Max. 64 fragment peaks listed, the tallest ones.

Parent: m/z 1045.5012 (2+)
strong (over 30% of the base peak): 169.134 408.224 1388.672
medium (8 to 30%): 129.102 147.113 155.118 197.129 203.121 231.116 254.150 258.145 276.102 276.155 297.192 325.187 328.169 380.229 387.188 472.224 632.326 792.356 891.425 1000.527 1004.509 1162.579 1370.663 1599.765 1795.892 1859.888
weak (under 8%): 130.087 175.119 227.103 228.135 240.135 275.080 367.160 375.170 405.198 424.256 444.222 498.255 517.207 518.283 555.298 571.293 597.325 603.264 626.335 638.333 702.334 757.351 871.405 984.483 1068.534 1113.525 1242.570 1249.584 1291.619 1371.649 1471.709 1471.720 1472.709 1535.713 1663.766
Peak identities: y1-H2O at 129.102, y1-NH3 at 130.087, y1 at 147.113, internal PV-CO at 169.134, internal PV at 197.129, a2 at 203.121, internal PE at 227.103, internal NL at 228.135, b2 at 231.116, internal PVG at 254.150, y2-H2O at 258.145, internal C[Carbamidomethyl]N at 275.080, internal GAM[Oxidation] at 276.102, y2 at 276.155, internal PVGA at 325.187, b3 at 328.169, internal VGAM[Oxidation] at 375.170, y3-H2O at 387.188, y3 at 405.198, internal PVGAM[Oxidation] at 472.224, internal PEGTI at 498.255, internal C[Carbamidomethyl]NLE at 517.207, y4 at 518.283, b6 at 555.298, internal PEGTIV at 597.325, y5 at 632.326, b7-CH4SO at 638.333, b7 at 702.334, y6 at 792.356, y7 at 891.425, y8 at 1004.509, y10 at 1162.579, y11 at 1291.619, y12-H2O at 1370.663, y12-NH3 at 1371.649, y12 at 1388.672, y13-CH4SO at 1471.709, y13-CH4SO 13C at 1472.709, y13 at 1535.713, y15-CH4SO at 1599.765, y15 at 1663.766, y17-CH4SO at 1795.892, y17 at 1859.888
Proposed sequence: VMPVGAM[Oxidation]PEGTIVC[Carbamidomethyl]NLEEK
Confidence: secure
Elemental formula: C88H148N22O30S3
Calculated monoisotopic mass: 2088.9894 Da
Explained intensity: 80%
Cleavages seen: 15 of 18
From protein: Large ribosomal subunit protein uL2 (RpL8, Q95V39)
Cleavage: one end was not made by the enzyme

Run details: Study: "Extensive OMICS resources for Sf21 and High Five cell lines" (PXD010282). Species listed for the study: Spodoptera frugiperda and Trichoplusia ni. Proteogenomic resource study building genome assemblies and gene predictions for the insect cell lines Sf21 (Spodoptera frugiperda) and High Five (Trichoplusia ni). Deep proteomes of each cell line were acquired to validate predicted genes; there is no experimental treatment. Recorded for this sample: strain: Sf21; material: cells; extract: tryptic peptides, high pH reversed-phase prefractionated; method: MaxQuant Andromeda peak list, HCD FTMS. Digest: trypsin. Peaks come from MaxQuant's processed lists, in which most multiply charged fragments are given as 1+.